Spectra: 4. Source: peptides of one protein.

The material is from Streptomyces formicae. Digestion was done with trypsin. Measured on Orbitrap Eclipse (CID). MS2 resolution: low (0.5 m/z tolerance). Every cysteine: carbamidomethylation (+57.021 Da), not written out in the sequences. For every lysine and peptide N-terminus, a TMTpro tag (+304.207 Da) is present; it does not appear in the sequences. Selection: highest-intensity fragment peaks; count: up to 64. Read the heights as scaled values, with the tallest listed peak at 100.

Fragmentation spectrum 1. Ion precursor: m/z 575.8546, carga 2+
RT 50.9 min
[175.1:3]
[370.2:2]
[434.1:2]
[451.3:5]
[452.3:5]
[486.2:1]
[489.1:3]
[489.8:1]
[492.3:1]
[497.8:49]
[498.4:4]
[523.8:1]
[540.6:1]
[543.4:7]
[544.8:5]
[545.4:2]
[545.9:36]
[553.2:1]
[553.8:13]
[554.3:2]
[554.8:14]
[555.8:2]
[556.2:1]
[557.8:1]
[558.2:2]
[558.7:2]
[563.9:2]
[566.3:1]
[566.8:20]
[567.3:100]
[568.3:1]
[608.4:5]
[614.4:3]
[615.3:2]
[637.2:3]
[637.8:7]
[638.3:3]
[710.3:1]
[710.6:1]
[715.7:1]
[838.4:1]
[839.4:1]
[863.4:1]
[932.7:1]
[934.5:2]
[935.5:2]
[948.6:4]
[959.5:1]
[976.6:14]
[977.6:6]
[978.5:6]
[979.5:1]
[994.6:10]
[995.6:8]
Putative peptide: FRGPTIR - 0.98
Assigned peaks: y1+ = 175.1, y5+ = 543.4, b1+ = 452.3, b2+ = 608.4, b6+ = 976.6, a6+ = 948.6, prec-H2O++ = 566.8, b6+ iso1 = 977.6

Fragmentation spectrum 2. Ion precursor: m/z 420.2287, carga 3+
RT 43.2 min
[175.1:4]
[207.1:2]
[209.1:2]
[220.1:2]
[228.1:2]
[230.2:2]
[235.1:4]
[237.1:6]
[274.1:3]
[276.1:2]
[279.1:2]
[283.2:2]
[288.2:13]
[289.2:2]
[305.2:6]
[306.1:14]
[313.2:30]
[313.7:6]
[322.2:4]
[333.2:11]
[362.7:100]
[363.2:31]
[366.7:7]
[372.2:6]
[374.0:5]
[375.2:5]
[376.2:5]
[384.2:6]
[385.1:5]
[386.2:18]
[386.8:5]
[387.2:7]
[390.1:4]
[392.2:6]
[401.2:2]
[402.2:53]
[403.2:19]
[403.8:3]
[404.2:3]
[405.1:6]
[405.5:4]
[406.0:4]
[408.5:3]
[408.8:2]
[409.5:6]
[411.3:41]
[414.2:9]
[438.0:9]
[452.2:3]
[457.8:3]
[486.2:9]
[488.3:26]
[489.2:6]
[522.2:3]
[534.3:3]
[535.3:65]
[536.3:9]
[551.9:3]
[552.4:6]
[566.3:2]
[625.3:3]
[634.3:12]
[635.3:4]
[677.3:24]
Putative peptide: DDVHAELR - 0.99
Assigned peaks: y1+ = 175.1, y2+ = 288.2, y4+ = 488.3, y5+ = 625.3, y5++ = 313.2, y6++ = 362.7, b2+ = 535.3, b3+ = 634.3, b4++ = 386.2, b6++ = 486.2, prec-H2O+++ = 414.2, y4+ iso1 = 489.2, b2+ iso1 = 536.3, b3+ iso1 = 635.3

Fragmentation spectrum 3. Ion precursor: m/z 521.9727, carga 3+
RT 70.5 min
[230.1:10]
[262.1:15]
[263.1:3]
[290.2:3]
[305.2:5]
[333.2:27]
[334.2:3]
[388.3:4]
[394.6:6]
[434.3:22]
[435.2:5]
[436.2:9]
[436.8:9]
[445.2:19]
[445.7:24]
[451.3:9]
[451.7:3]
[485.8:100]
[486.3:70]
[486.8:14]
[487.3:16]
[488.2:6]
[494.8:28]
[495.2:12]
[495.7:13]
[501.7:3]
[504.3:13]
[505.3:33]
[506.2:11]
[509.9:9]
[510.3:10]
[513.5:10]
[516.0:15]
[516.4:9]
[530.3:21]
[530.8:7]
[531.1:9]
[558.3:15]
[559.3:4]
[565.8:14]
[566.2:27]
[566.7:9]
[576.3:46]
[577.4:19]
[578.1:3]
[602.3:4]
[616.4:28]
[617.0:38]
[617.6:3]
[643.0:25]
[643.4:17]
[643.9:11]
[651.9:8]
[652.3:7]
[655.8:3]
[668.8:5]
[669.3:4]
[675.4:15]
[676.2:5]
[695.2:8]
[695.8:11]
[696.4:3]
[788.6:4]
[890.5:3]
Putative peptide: AVAELTVAATASR - 0.99
Assigned peaks: y2+ = 262.1, y3+ = 333.2, y4+ = 434.3, y5+ = 505.3, y6+ = 576.3, y10++ = 509.9, b5+ = 788.6, b7++ = 494.8, b8++ = 530.3, b10++ = 616.4, b11++ = 651.9, b7-H2O++ = 485.8, b11-H2O++ = 643.0, y9++ or b6++ = 445.2, y7+ or b4+ = 675.4, prec-H2O+++ = 516.0, y4+ iso1 = 435.2, y5+ iso1 = 506.2, y6+ iso1 = 577.4

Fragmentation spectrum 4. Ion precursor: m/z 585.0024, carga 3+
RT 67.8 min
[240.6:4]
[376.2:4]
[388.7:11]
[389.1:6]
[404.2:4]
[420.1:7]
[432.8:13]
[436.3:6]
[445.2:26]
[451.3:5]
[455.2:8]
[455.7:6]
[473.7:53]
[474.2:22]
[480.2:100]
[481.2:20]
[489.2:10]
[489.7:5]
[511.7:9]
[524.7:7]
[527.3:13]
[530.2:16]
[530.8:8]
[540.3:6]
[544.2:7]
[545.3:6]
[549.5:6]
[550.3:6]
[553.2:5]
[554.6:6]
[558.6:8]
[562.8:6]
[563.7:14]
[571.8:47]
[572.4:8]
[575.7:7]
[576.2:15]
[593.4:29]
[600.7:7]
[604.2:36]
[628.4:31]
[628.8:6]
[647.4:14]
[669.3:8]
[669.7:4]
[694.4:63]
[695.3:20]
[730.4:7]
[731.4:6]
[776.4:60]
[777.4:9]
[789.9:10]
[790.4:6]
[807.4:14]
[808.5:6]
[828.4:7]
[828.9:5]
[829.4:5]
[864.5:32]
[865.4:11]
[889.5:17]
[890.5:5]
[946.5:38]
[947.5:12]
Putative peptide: EAAAELGITLPAHR - 0.99
Assigned peaks: y4+ = 480.2, y4++ = 240.6, y5+ = 593.4, y6+ = 694.4, y7+ = 807.4, y7++ = 404.2, y8+ = 864.5, y8++ = 432.8, y9++ = 489.2, b3+ = 576.2, b4+ = 647.4, b5+ = 776.4, b5++ = 388.7, b6+ = 889.5, b6++ = 445.2, b7+ = 946.5, b7++ = 473.7, b8++ = 530.2, b13++ = 789.9, b9-H2O++ = 571.8, b10-H2O++ = 628.4, y4+ iso1 = 481.2, y6+ iso1 = 695.3, b5+ iso1 = 777.4, y7+ iso1 = 808.5, y8+ iso1 = 865.4, b6+ iso1 = 890.5, b7+ iso1 = 947.5

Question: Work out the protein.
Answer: Monooxygenase (KY5_6676, A0A291QJQ1).

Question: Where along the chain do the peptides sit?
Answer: FRGPTIR (45-51), DDVHAELR (266-273), AVAELTVAATASR (347-359), EAAAELGITLPAHR (472-485).

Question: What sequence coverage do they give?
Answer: The peptides include 42 of the 571 residues of the protein (7%).